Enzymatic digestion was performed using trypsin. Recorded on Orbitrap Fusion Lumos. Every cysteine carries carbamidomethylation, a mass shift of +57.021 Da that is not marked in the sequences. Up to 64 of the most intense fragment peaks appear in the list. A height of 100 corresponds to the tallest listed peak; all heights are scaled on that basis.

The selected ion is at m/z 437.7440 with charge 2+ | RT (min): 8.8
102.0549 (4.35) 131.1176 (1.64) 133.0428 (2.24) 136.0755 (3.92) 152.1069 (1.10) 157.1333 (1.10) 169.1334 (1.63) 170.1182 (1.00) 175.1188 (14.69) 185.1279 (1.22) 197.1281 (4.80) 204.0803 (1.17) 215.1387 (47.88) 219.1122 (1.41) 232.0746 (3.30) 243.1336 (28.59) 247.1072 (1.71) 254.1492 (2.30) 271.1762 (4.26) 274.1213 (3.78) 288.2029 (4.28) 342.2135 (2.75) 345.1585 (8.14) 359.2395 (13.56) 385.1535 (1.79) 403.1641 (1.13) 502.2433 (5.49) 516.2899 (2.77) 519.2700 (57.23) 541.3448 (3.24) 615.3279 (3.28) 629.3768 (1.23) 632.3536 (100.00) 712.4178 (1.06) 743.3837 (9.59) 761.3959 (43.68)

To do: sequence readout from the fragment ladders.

For the precursor at m/z 437.7440 in charge state 2+, the neutral mass is 873.473 Da.

y series (read from the C-terminus; start 19.018, water plus a proton):
y1 175.1188: +156.1010 = R
y2 288.2029: +113.0841 = L/I
y3 359.2395: +71.0366 = A
y4 519.2700: +160.0305 = C(+57.02)
y5 632.3536: +113.0836 = L/I
y6 761.3959: +129.0423 = E
Interval from the last y ion to the full peptide (MH+): 113.08 = L/I

With a calculated mass of 873.474 Da, LEICALR is the matched peptide. The mass differences alone cannot distinguish L from I.

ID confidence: 0.85
Close rivals: LELCALR 0.15
Ions assigned (first sequence): 632.3536 -> y5, 519.2700 -> y4, 215.1387 -> a2, 761.3959 -> y6, 243.1336 -> b2, 175.1188 -> y1, 359.2395 -> y3, 743.3837 -> y6-H2O, 345.1585 -> internal ICA, 502.2433 -> y4-NH3, 102.0549 -> imm(E), 288.2029 -> y2, 271.1762 -> y2-NH3, 274.1213 -> internal IC, 232.0746 -> internal CA, 615.3279 -> y5-NH3, 342.2135 -> y3-NH3, 133.0428 -> imm(C(cam)), 385.1535 -> internal EIC-H2O, 185.1279 -> internal AL, 204.0803 -> internal CA-CO, 403.1641 -> internal EIC, 157.1333 -> internal AL-CO